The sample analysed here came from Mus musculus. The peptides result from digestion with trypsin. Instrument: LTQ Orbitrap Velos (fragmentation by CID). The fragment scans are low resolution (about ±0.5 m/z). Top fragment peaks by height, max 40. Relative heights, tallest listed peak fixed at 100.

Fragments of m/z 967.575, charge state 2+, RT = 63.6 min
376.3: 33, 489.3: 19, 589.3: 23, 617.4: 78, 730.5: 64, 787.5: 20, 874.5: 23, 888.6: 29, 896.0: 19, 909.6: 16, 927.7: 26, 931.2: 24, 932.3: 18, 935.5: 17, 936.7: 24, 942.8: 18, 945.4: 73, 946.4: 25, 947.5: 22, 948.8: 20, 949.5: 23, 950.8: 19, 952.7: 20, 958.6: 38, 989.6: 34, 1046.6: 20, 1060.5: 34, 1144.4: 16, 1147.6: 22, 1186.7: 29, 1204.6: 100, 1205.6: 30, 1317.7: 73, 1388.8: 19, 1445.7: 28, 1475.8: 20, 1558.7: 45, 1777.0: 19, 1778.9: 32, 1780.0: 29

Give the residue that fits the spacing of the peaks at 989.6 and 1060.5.
Gap of 70.9 observed, consistent with residue mass 71.0 for alanine (A).

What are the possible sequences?
[+229.1629]-TQSALGSATSALGALK[+229.1629] 99%

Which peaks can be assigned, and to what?
376.3: y(1)
489.3: y(2)
589.3: a(4)
617.4: y(4) or b(4)
730.5: y(5)
787.5: b(6)
874.5: b(7)
888.6: y(7)
927.7: b(8)-H2O
945.4: b(8)
946.4: b(8) isotope
958.6: p-H2O++
989.6: y(8)
1046.6: b(9)
1060.5: y(9)
1147.6: y(10)
1186.7: y(11)-H2O or b(11)-H2O
1204.6: y(11) or b(11)
1317.7: y(12) or b(12)
1388.8: y(13)
1445.7: b(14)
1475.8: y(14)
1558.7: b(15)